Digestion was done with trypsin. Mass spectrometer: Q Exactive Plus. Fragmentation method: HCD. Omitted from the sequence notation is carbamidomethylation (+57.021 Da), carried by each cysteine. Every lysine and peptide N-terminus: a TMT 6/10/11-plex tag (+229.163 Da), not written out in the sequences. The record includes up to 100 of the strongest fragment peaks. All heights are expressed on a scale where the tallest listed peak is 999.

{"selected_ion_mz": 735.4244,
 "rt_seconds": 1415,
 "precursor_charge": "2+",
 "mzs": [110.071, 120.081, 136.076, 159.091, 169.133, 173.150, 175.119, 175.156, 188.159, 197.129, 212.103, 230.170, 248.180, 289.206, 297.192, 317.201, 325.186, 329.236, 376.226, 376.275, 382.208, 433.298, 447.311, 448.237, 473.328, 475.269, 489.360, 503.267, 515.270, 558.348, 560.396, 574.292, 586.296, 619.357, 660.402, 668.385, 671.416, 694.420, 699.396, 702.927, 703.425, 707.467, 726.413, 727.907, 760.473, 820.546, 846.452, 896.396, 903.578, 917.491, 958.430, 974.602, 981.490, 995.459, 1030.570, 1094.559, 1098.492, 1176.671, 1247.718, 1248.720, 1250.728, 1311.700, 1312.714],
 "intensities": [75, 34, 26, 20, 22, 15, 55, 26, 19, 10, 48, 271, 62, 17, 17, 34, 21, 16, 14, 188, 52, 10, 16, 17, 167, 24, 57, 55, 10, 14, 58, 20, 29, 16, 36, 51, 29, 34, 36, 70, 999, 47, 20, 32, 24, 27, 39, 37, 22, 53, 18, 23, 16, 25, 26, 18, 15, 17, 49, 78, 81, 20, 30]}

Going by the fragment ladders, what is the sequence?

Neutral precursor mass: 1468.834 Da, from m/z 735.4244 at charge 2+.

Beginning at water plus a proton (19.018), read the y ions from the C-terminus:
y1 376.275: +357.257 = K(+229.16)
y2 489.360: +113.085 = L/I
y3 560.396: +71.036 = A
y4 707.467: +147.071 = F
y5 820.546: +113.079 = L/I
From: last y ion; to: whole peptide (MH+); difference: 649.30 = residues not identified by this step

b ions, from the N-terminus, starting at a proton (1.007):
b1 317.201: +316.194 = S with the terminal +229.16
b 503.267: +186.066 = a gap that fits W, or A + D, or E + G (order open)
b 981.490: +478.223 = residues not identified by this step
b 1094.559: +113.069 = L/I
Step from the last b ion to MH+ less water: 357.27 = K(+229.16)

Given the precursor mass, the b ion at 503.267 and the y ion at 820.546 break bonds that are 147.04 apart: M(+15.99)

These steps get as far as S<gap 186.066>M[Oxidation]LFALK, leaving the gaps open. L stands for leucine or isoleucine, which have the same mass.

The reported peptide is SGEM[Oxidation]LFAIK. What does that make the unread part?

186.066 = GE (calculated 186.064)
Its calculated mass is 1468.837 Da, and the precursor gives 1468.834.

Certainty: 99%
Annotation: 120.081 (imm(F)); 230.170 (whole tag); 289.206 (a1); 317.201 (b1); 376.275 (y1); 475.269 (a3); 489.360 (y2); 503.267 (b3); 560.396 (y3); 703.425 (parent-CH4SO 2+); 707.467 (y4); 726.413 (parent-H2O 2+); 820.546 (y5); 846.452 (b6-CH4SO); 917.491 (b7-CH4SO); 981.490 (b7); 1030.570 (b8-CH4SO); 1094.559 (b8)